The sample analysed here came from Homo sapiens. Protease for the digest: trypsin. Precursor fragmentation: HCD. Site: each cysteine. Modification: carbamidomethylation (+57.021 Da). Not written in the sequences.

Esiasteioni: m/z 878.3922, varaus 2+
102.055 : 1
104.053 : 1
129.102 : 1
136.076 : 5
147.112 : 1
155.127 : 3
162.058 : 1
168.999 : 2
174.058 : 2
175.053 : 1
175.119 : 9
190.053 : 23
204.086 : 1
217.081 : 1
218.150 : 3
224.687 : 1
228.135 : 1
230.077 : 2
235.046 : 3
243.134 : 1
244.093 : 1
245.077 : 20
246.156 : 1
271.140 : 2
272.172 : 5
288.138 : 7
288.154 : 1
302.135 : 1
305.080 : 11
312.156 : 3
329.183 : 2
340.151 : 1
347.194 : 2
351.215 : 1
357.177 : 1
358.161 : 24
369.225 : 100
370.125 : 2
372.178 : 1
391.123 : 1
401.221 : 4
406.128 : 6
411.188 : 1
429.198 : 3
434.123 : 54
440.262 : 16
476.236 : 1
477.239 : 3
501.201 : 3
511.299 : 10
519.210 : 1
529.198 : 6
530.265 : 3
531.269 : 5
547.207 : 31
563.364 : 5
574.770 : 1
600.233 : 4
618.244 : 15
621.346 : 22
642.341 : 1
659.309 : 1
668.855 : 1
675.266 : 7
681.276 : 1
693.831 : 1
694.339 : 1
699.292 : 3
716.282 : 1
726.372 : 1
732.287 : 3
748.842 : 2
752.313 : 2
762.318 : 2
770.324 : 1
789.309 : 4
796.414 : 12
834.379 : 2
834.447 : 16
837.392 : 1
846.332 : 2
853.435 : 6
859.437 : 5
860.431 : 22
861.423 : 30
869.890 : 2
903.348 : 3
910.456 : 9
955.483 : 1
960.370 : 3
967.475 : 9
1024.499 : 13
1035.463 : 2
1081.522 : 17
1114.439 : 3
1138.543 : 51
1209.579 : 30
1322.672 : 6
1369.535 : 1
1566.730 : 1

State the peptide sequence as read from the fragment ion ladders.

Given a precursor m/z of 878.3922 and a charge of 2+, the neutral mass equals 1754.770 Da.

The y ladder begins at 19.018 (water plus a proton) and is read from the C-terminus:
y1 175.119: +156.101 = R
y2 272.172: +97.053 = P
y3 369.225: +97.053 = P
y4 440.262: +71.037 = A
y5 511.299: +71.037 = A
y6 642.341: +131.042 = M
y8 796.414: +154.073 = a gap that may be G + P (this step gives no order)
y9 853.435: +57.021 = G
y10 910.456: +57.021 = G
y11 967.475: +57.019 = G
y12 1024.499: +57.024 = G
y13 1081.522: +57.023 = G
y14 1138.543: +57.021 = G
y15 1209.579: +71.036 = A
y16 1322.672: +113.093 = L/I
y18 1566.730: +244.058 = a gap that may be D + E (this step gives no order)
Delta mass, final y ion to intact peptide (MH+): 189.05 = M(+15.99) with the terminal +42.01

b series, read from the N-terminus, beginning at a proton (1.007):
b1 190.053: +189.046 = M(+15.99) with the terminal +42.01
b2 305.080: +115.027 = D
b3 434.123: +129.043 = E
b4 547.207: +113.084 = L/I
b5 618.244: +71.037 = A
b6 675.266: +57.022 = G
b7 732.287: +57.021 = G
b8 789.309: +57.022 = G
b9 846.332: +57.023 = G
b10 903.348: +57.016 = G
b11 960.370: +57.022 = G
b13 1114.439: +154.069 = a gap that may be G + P (this step gives no order)

Reading, N- to C-terminus: (ac)-M(ox)DELAGGGGGG[154.069]MAAPPR (unresolved stretches are given as masses). Leu and Ile weigh the same, so both are written L.

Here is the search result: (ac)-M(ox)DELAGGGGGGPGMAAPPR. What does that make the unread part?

154.069 Da is PG, whose residues add up to 154.074.
The whole peptide comes to 1754.772 Da, against 1754.770 measured.

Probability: 99%
Fragment matches: {"imm(E)": 102.055, "imm(M)": 104.053, "a1": 162.058, "y1": 175.119, "b1": 190.053, "DE-CO internal": 217.081, "EL internal": 243.134, "DE internal": 245.077, "y2": 272.172, "b2": 305.080, "DEL-H2O internal": 340.151, "y3-H2O": 351.215, "DEL internal": 358.161, "y3": 369.225, "b3-CH4SO": 370.125, "a3": 406.128, "DELA internal": 429.198, "b3": 434.123, "y4": 440.262, "y5": 511.299, "a4": 519.210, "b4-H2O": 529.198, "b4": 547.207, "b5-H2O": 600.233, "b5": 618.244, "y6": 642.341, "b6": 675.266, "b7": 732.287, "b8": 789.309, "y8": 796.414, "b9": 846.332, "y9": 853.435, "b10": 903.348, "y10": 910.456, "b11": 960.370, "y11": 967.475, "y12": 1024.499, "y13": 1081.522, "b13": 1114.439, "y14": 1138.543, "y15": 1209.579, "y16": 1322.672, "y18": 1566.730}